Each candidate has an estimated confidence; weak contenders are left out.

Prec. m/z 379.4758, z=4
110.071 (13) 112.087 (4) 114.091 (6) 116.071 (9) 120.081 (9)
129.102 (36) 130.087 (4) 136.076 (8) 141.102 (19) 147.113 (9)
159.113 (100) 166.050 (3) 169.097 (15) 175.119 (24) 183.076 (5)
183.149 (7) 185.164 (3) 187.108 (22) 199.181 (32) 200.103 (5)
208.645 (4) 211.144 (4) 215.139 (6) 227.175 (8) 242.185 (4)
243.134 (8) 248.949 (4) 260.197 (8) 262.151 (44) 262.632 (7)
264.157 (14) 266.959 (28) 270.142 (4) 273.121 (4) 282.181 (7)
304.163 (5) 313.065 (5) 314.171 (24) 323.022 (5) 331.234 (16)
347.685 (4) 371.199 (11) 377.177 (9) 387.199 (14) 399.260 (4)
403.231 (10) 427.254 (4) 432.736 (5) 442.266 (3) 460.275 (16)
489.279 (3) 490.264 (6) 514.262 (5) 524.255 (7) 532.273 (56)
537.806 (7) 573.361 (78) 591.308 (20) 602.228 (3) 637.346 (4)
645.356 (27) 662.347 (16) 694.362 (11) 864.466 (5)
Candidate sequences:
1. AQIKPLAVGIHPDR (confidence 0.90)
Modified residues: none
Formula: C68H115N21O18
Intensity explained: 14%
Cleavages seen: 9 of 13
Measured neutral mass: 1513.874 Da
Assignments: 175.119 is y1 +R, 387.199 is y3 +PD, 524.255 is y4 +H, 262.632 is y4^2, 637.346 is y5 +I, 694.362 is y6 +G, 347.685 is y6^2, 864.466 is y8 +AV, 432.736 is y8^2, 489.279 is y9^2 +L, 537.806 is y10^2 +P, 200.103 is b2 +AQ, 273.121 is y2-NH3, 183.076 is b2-NH3, 110.071 is imm(H), 112.087 is imm(R-NH3)

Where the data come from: Enzymatic digestion was performed using trypsin. Note that the data were acquired on Q Exactive with HCD fragmentation.